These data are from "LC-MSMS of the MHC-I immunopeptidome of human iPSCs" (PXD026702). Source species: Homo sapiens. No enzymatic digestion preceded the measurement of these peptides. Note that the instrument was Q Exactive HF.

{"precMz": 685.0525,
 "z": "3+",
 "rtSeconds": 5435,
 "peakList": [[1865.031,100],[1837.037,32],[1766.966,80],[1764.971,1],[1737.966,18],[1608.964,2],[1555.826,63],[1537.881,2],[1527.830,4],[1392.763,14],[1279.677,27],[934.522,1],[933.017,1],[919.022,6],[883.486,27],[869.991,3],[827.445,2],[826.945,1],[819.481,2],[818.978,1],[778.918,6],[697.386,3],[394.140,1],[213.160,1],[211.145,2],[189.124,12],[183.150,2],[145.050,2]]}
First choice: (+42.01)-ADAGIRRVVPSDLYPLVLG (confidence 0.90)
Modified residues: acetylation on the N-terminus | Elemental formula: C93H153N25O27 | Precursor error: -0.5 ppm | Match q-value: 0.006 | Protein: Nucleolar and coiled-body phosphoprotein 1 (NOLC1, Q14978) | Taxon: Homo sapiens | Observed mass: 2052.136 Da
Peak assignments: 189.124 -> y_2 | 1279.677 -> b_12 | 1392.763 -> b_13 | 1555.826 -> b_14 | 826.945 -> b_15(2+) | 883.486 -> b_16(2+) | 1865.031 -> b_17 | 933.017 -> b_17(2+) | 1527.830 -> a_14 | 1837.037 -> a_17 | 183.150 -> int(PL-CO) | 211.145 -> int(PL) | 213.160 -> int(LV) | 827.445 -> b_15(2+) iso1